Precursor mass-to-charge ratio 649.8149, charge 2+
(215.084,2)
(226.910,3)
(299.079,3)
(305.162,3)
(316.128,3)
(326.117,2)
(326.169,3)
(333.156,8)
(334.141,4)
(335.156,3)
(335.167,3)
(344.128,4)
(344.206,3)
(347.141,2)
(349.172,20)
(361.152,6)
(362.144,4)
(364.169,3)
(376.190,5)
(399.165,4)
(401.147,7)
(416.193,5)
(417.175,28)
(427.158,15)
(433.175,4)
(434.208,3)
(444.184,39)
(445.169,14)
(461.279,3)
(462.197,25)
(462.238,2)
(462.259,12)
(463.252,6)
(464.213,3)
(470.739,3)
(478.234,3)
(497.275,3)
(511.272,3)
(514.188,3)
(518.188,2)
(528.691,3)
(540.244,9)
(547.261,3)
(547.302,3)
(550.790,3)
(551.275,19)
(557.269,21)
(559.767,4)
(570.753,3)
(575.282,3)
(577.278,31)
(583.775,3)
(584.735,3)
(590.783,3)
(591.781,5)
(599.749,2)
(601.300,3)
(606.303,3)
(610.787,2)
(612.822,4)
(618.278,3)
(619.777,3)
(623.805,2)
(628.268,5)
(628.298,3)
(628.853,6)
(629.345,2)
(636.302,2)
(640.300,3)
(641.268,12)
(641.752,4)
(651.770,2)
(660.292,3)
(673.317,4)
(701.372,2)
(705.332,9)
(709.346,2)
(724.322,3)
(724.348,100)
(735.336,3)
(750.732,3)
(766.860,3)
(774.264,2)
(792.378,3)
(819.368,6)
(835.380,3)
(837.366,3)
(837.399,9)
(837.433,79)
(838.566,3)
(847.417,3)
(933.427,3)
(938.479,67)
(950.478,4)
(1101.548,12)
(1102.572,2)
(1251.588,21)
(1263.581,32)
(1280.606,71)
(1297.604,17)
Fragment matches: [(349.172, "y(3)"), (462.259, "y(4)"), (577.278, "y(5)"), (724.348, "y(6)"), (837.433, "y(7)"), (938.479, "y(8)"), (1101.548, "y(9)"), (551.275, "y(9) 2+"), (361.152, "b(3)"), (462.197, "b(4)"), (575.282, "b(5)"), (837.366, "b(7)"), (950.478, "b(8)"), (344.128, "b(3)-NH3"), (444.184, "b(4)-H2O"), (445.169, "b(4)-NH3"), (557.269, "b(5)-H2O"), (705.332, "b(6)-NH3"), (819.368, "b(7)-H2O"), (933.427, "b(8)-NH3"), (333.156, "a(3)")]
Match: T[-18.0106]NYTLFDLSDK (prob. 0.90)
PTMs: dehydration on T1 | Monoisotopic mass: 1297.6190 Da | Precursor mass error: -2.9 ppm | Intensity explained: 52% | Precursor neutral mass: 1297.615 Da

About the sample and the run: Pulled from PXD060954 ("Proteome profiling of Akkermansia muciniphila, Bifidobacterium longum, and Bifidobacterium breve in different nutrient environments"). Organism(s): Akkermansia muciniphila ATCC BAA-835. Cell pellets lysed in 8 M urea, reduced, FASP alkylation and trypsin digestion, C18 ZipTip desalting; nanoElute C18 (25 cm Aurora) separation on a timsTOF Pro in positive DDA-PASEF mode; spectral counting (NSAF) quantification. Conditions of this sample: strain: ATCC BAA-835; treatment: monoculture; medium: BHI base medium; material: cell pellet; time: 24 h. Digestion of the proteins employed trypsin. The instrument in this experiment was timsTOF Pro.